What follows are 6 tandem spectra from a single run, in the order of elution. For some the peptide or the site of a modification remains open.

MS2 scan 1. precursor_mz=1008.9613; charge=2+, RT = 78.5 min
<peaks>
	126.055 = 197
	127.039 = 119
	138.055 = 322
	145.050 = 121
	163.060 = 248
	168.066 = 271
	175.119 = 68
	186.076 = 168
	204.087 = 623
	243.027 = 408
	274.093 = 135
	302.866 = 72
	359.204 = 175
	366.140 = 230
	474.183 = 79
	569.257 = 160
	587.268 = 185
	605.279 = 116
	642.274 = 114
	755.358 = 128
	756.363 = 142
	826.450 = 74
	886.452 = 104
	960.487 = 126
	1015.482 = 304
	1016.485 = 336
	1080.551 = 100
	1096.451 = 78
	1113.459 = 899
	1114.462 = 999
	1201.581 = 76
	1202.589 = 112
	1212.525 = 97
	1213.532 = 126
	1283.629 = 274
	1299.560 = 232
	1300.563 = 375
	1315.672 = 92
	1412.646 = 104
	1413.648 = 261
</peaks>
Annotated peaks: y1 175.119, y3 359.204, b5-H2O 474.183, b6-H2O 587.268, b6 605.279, b9-H2O 886.452, y11-H3PO4 1015.482, y11-H3PO4 M+1 1016.485, y11 1113.459, y11 M+1 1114.462, y13-H3PO4 1201.581, y13-H3PO4 M+1 1202.589, y12 1212.525, y12 M+1 1213.532, y13 1299.560, y14 1412.646
Peptide call: TSSESIISVPASSTSGS(ph)PSR, weak or TSSESIISVPASSTS(ph)GSPSR, very weak or TSSESIISVPASS(ph)TSGSPSR, very weak or TSSESIISVPAS(ph)STSGSPSR, very weak

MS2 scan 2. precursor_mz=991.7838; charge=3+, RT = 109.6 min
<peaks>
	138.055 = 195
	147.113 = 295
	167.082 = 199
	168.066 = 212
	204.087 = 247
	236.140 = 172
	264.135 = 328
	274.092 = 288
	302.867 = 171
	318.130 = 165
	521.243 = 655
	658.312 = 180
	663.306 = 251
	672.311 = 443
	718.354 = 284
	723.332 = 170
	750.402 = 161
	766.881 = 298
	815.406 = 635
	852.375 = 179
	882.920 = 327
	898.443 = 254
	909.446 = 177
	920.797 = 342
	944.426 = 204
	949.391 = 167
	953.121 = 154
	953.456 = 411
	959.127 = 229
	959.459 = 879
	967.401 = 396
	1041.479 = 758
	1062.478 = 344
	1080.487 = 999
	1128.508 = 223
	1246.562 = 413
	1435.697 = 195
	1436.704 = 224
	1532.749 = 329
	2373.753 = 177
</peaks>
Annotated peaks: y1 147.113, y9++ 521.243, b12-H3PO4++ 672.311, y13++ 718.354, b6 723.332, y14++ 766.881, y15++ 815.406, b7 852.375, y17-H3PO4++ 898.443, y8 944.426, b8-H2O 949.391, precursor-H3PO4+++ 959.127, b8 967.401, y9 1041.479, b9-H2O 1062.478, b9 1080.487, y10 1128.508, b11-H3PO4 1246.562, y13 1435.697, y13 M+1 1436.704, y14 1532.749
Peptide call: EVHDELEDLPS(ph)PPPPLSPPPTTS(ph)PHK, moderate or EVHDELEDLPS(ph)PPPPLSPPPTT(ph)SPHK, very weak or EVHDELEDLPS(ph)PPPPLSPPPT(ph)TSPHK, very weak

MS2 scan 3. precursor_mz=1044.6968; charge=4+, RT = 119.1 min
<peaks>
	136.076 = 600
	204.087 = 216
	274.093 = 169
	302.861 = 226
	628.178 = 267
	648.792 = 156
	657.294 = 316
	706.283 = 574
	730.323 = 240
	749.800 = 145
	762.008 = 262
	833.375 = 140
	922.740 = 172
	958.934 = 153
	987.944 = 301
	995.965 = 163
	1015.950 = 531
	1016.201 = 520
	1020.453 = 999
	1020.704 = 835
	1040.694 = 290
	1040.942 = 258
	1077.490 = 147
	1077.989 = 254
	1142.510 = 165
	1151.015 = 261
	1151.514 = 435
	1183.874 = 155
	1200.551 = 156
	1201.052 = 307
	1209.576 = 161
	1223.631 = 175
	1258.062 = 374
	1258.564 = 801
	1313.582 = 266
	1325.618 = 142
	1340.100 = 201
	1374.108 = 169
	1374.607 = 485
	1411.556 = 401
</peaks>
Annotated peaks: imm. Y 136.076, b5 628.178, y12-H3PO4++ 657.294, y12++ 706.283, b14++ 730.323, y13++ 749.800, b18++ 958.934, b21-H2O++ 1077.490, b21-NH3++ 1077.989, b22-NH3++ 1142.510, b22++ 1151.015, b22++ M+1 1151.514, b23++ 1200.551, b23++ M+1 1201.052, b24++ 1258.062, b24++ M+1 1258.564, y12-H3PO4 1313.582, b26-H2O++ 1374.108, b26-NH3++ 1374.607, y12 1411.556
Peptide call: (pyro)-QS(ph)PDHPTVGAGVLHITENGPTEVDYSPSDMQDSSLS(ph)HK, very weak or (pyro)-QS(ph)PDHPTVGAGVLHITENGPTEVDYSPSDMQDSS(ph)LSHK, very weak or (pyro)-QS(ph)PDHPTVGAGVLHITENGPTEVDYSPSDMQDS(ph)SLSHK, very weak

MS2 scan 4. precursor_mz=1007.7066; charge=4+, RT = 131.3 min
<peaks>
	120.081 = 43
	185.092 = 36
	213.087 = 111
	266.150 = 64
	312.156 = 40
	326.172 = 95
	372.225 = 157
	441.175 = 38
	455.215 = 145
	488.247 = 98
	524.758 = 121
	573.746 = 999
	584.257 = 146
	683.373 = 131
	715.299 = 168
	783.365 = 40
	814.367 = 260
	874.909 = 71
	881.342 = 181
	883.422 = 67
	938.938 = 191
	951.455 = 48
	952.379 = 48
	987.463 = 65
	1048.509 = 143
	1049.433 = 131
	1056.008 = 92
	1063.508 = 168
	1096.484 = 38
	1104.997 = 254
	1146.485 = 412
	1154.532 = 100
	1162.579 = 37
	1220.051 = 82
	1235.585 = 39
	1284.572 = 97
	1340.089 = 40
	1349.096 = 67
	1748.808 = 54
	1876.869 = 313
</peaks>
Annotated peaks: imm. F 120.081, y3 372.225, y6 683.373, b16++ 874.909, b16 1748.808
Peptide call: VEQPVPDHSELVEDSSPDSEPVDLFSDDS(ph)IPDVPQK, very weak or VEQPVPDHSELVEDSSPDSEPVDLFS(ph)DDSIPDVPQK, very weak or VEQPVPDHSELVEDSSPDS(ph)EPVDLFSDDSIPDVPQK, very weak

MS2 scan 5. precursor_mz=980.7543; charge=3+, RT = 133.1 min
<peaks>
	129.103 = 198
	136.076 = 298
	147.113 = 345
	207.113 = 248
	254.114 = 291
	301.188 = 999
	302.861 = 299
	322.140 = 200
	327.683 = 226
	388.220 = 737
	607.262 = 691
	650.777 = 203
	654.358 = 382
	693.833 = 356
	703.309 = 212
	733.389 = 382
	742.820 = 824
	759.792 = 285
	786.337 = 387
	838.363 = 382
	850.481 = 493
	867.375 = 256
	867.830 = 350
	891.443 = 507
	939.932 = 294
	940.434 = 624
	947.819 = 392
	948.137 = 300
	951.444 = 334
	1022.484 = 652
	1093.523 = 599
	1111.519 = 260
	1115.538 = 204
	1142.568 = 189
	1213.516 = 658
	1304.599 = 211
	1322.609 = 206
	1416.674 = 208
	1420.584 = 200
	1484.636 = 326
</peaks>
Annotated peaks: y1-H2O 129.103, y1 147.113, y7 838.363, b16++ 867.830, y8 951.444, y9 1022.484, y10 1093.523, y12-NH3 1304.599, y25++ 1322.609
Peptide call: S(ph)EPSSPDHGSSTIEQDLAALDAEM(ox)TQK, very weak or SEPSS(ph)PDHGSSTIEQDLAALDAEM(ox)TQK, very weak or SEPS(ph)SPDHGSSTIEQDLAALDAEM(ox)TQK, very weak or SEPSSPDHGS(ph)STIEQDLAALDAEM(ox)TQK, very weak

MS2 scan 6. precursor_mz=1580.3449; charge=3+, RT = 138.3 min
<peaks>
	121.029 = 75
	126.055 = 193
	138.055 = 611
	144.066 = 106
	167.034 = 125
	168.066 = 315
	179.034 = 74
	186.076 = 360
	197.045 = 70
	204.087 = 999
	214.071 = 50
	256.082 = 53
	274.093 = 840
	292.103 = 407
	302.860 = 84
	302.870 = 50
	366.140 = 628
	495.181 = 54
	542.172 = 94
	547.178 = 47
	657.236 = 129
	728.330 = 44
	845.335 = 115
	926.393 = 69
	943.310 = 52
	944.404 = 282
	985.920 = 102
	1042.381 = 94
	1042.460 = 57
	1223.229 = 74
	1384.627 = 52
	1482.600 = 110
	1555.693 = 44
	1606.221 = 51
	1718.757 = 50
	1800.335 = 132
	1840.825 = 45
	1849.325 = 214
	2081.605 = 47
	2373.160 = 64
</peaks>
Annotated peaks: b8-H3PO4 845.335, b8 943.310, b9-H3PO4 944.404, y16++ 985.920, b9 1042.381, y17++ 1042.460, y12-H3PO4 1384.627, y12 1482.600, y29-NH3++ 1718.757, y31-H3PO4++ 1800.335, y31++ 1849.325
Peptide call: S(ph)ESGEEMLVPFQDTPVEVEQNTELPDYLPEDES(ph)PTKEQDK, very weak or SES(ph)GEEMLVPFQDTPVEVEQNTELPDYLPEDES(ph)PTKEQDK, very weak or S(ph)ESGEEMLVPFQDTPVEVEQNTELPDYLPEDESPT(ph)KEQDK, very weak

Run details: organism=Homo sapiens. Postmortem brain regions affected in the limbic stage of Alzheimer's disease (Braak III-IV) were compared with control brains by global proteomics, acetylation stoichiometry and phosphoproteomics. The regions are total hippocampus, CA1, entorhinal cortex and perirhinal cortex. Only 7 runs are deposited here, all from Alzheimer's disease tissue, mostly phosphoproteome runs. Sample conditions: material: brain tissue, entorhinal cortex; clinical group: Alzheimer's disease (Braak stage III-IV); extract: Fe(III)-IMAC phosphopeptide enrichment. The peptides result from digestion with trypsin. The instrument was Q Exactive HF, and the fragmentation method was HCD.